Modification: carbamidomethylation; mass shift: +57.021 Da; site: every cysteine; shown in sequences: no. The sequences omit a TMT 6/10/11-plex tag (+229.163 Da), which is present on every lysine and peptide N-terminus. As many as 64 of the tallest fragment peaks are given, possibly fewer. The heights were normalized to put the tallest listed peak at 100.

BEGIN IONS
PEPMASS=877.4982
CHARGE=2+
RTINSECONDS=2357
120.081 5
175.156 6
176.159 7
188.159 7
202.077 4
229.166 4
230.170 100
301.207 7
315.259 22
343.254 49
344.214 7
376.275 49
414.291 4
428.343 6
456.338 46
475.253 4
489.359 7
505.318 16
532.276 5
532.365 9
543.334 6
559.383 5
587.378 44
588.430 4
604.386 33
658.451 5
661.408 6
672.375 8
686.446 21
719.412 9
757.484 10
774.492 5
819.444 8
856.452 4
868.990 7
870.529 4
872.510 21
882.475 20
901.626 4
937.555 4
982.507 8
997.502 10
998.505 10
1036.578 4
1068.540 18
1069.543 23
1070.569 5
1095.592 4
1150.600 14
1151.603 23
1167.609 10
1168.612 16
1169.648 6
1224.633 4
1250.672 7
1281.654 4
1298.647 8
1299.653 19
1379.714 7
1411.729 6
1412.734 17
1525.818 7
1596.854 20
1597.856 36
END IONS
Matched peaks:
  376.275 y_1
  505.318 y_2
  604.386 y_3
  719.412 y_4
  882.475 y_5
  997.502 y_6
  1068.540 y_7
  1167.609 y_8
  1298.647 y_9
  1411.729 y_10
  343.254 b_1
  456.338 b_2
  587.378 b_3
  686.446 b_4
  757.484 b_5
  872.510 b_6
  1150.600 b_8
  315.259 a_1
  428.343 a_2
  559.383 a_3
  658.451 a_4
  230.170 tag ion
  998.505 y_6 isotope
  1069.543 y_7 isotope
Best candidate: LLMVADYDVEK
Probability correct: 99%
PTMs: only the fixed ones | Molecular formula: C74[13C]8H134N14[15N]2O23S | Bond coverage: 10 of 10 | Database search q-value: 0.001 | Precursor neutral mass: 1752.982 Da | Order taken from the database: none

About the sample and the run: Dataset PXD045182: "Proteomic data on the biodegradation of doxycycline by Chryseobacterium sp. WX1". Source organism: Chryseobacterium sp. P567. Experimental condition: strain: WX1; material: cells; time: 24 h; medium: doxycycline degradation medium. The protein sample was treated with trypsin for digestion. Fragmentation: HCD; instrument: Orbitrap Exploris 480.